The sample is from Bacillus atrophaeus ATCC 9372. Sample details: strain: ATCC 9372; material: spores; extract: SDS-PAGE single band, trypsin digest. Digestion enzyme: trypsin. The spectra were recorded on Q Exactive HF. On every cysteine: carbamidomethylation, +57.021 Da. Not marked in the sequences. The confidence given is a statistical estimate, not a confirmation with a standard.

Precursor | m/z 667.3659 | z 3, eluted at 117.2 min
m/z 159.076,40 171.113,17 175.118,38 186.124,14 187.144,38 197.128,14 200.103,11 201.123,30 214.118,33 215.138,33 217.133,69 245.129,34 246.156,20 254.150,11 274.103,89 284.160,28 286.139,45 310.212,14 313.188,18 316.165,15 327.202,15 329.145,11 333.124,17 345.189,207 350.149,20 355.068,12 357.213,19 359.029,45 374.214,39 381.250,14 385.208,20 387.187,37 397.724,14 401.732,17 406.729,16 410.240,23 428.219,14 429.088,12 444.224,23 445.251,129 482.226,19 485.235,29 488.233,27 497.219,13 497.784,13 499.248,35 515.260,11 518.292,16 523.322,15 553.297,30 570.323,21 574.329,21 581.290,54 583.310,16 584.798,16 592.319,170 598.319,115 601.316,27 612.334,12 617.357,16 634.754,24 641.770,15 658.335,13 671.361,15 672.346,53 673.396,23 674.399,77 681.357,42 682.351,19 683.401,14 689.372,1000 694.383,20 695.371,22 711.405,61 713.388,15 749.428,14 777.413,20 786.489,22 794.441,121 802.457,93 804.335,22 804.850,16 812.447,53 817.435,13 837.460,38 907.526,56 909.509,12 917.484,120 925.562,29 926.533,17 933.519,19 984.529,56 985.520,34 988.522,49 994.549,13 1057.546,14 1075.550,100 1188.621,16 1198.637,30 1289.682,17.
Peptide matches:
1. LGDVNVLTISADLPFAQAR (very strong)
Theoretical neutral mass: 1999.0738 Da
Error: +1.0 ppm
Bonds covered: 17 of 18
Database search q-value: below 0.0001
From protein: Thiol peroxidase (tpx, A0ABM5M002)
Taxon: Bacillus atrophaeus
Measured neutral mass: 1999.076 Da
Assignments:
- 175.118: y1
- 246.156: y2
- 374.214: y3
- 445.251: y4
- 592.319: y5
- 689.372: y6
- 345.189: y6²⁺
- 802.457: y7
- 401.732: y7²⁺
- 917.484: y8
- 988.522: y9
- 1075.550: y10
- 1289.682: y12
- 171.113: b2
- 286.139: b3
- 385.208: b4
- 499.248: b5
- 598.319: b6
- 711.405: b7
- 812.447: b8
- 1198.637: b12
- 672.346: y6-NH3
- 1057.546: y10-H2O
- 482.226: b5-NH3
- 581.290: b6-NH3
- 694.383: b7-NH3
- 794.441: b8-H2O
- 907.526: b9-H2O
- 994.549: b10-H2O
- 357.213: a4
- 570.323: a6
- 159.076: int(SA)
- 186.124: int(VN-CO)
- 187.144: int(LT-CO)
- 197.128: int(LT-H2O)
- 200.103: int(AQ)
- 201.123: int(IS)
- 214.118: int(VN)
- 215.138: int(LT)
- 217.133: int(PF-CO)
- 245.129: int(PF)
- 274.103: int(SAD)
- 313.188: int(VNV)
- 316.165: int(PFA)
- 327.202: int(NVL)
- 329.145: int(DVN)
- 387.187: int(ISAD)
- 444.224: int(PFAQ)
- 515.260: int(PFAQA)